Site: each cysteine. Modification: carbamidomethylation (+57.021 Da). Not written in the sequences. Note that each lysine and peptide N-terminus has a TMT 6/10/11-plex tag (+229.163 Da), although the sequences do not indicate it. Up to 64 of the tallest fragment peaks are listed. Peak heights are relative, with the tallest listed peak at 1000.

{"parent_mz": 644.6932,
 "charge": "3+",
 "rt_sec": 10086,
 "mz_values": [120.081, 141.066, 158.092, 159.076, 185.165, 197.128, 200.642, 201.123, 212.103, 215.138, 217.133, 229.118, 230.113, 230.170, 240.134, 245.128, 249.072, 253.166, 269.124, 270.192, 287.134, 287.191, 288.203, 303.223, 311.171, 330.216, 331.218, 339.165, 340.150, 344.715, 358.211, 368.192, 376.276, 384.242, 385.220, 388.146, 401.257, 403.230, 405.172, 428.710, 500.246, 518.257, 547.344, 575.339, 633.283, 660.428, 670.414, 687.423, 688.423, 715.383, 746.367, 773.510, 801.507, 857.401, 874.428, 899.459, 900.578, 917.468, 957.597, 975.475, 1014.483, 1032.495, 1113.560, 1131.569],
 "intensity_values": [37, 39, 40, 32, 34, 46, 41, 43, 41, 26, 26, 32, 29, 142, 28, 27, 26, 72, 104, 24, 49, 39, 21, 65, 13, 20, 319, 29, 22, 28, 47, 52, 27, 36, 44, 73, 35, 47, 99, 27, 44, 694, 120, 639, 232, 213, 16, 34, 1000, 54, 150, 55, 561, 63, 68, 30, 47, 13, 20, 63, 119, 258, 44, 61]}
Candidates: {"TPFLLVGTQIDLRDD": 0.99}
Monoisotopic mass: 1931.0567 Da
Precursor error: +0.6 ppm
Share of listed intensity explained: 88%
Backbone bonds with an ion: 12 of 14
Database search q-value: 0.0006
Organism: Homo sapiens
Precursor neutral mass: 1931.058 Da
Peptide ends: one end was not made by the enzyme
Interpreted peaks: b4 (688.423), y4 (518.257), b3 (575.339), b5 (801.507), b1 (331.218), y9 (1032.495), y5 (633.283), a4 (660.428), y6 (746.367), intact tag (230.170), a3 (547.344), y9-H2O (1014.483), int GTQ-H2O (269.124), y3 (405.172), y3-NH3 (388.146), y7 (874.428), a1 (303.223), y8 (975.475), y7-NH3 (857.401), y10 (1131.569), a5 (773.510), int GTQ (287.134), b6 (900.578), int PFL (358.211), int DLR (385.220), y4-H2O (500.246), y10-H2O (1113.560), int ID-CO (201.123), int TQ-H2O (212.103), int GT-H2O (141.066), Imm-F (120.081), int GT (159.076), int ID (229.118), int TQ (230.113), y7-H2O 2+ (428.710), int PF (245.128), y2 (249.072), int PF-CO (217.133), int LR (270.192), b7 (957.597), b4-H2O (670.414)

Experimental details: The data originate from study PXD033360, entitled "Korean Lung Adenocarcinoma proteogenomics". Sample origin: Homo sapiens. The protein sample was treated with trypsin for digestion. Fragmentation: HCD; instrument: Q Exactive.